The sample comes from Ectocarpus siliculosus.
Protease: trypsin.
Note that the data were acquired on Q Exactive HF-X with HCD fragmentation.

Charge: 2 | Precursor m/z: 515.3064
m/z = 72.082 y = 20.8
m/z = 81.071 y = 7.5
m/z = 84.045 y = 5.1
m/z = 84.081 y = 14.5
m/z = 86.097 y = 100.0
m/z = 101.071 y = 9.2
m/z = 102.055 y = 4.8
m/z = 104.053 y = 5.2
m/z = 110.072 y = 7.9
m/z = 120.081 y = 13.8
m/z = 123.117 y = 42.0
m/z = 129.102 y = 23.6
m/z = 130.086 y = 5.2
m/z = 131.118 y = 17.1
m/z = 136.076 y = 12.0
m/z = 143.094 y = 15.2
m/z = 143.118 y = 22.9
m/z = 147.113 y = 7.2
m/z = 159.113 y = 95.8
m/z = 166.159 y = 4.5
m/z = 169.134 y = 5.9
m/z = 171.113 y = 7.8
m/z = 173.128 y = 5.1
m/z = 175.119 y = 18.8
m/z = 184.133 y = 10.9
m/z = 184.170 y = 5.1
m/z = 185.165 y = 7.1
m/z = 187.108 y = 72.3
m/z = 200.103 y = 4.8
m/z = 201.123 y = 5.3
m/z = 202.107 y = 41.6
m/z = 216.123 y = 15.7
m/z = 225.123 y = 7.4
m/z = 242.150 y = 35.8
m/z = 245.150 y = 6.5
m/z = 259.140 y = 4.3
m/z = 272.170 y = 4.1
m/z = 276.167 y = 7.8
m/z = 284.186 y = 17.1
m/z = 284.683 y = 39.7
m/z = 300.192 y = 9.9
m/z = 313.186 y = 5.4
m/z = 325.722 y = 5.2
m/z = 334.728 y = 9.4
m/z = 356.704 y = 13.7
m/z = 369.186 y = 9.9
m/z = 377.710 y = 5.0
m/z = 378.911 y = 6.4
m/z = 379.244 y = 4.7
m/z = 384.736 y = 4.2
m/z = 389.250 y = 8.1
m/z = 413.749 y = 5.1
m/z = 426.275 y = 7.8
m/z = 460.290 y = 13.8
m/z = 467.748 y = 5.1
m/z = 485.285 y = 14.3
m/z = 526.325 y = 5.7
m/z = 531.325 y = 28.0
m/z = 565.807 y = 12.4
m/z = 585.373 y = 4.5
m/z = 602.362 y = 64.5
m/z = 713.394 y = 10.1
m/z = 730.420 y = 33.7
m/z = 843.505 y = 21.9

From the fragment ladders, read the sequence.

Charge 2+ and m/z 515.3064 put the neutral mass of the precursor at 1028.598 Da.

y fragments, read from the C-terminus, starting with one water and one proton (19.018):
y1 175.119: +156.101 = R
y2 276.167: +101.048 = T
y3 389.250: +113.083 = L/I
y4 460.290: +71.040 = A
y5 531.325: +71.035 = A
y6 602.362: +71.037 = A
y7 730.420: +128.058 = Q
y8 843.505: +113.085 = L/I
From: last y ion; to: whole peptide (MH+); difference: 186.10 = a mass that would fit S + V

Starting from a proton (1.007), the b series reads from the N-terminus:
b2 187.108: +186.101 = a mass that would fit S + V
b3 300.192: +113.084 = L/I

The steps fix (186.101 Da)LQAAALTR, where a mass stands for residues that they leave open. Any L could be I.

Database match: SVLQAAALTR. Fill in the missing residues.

SV weighs 186.100, for the gap of 186.101.
Its calculated mass is 1028.598 Da, and the precursor gives 1028.598.

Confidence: firm
Interpreted peaks:
mz,ion
72.082,immonium V
84.045,immonium Q-NH3
86.097,immonium L/I
101.071,immonium Q
159.113,a2
175.119,y1
187.108,b2
200.103,internal QA
242.150,internal LQ
259.140,y2-NH3
276.167,y2
300.192,b3
313.186,internal LQA
389.250,y3
460.290,y4
531.325,y5
602.362,y6
713.394,y7-NH3
730.420,y7
843.505,y8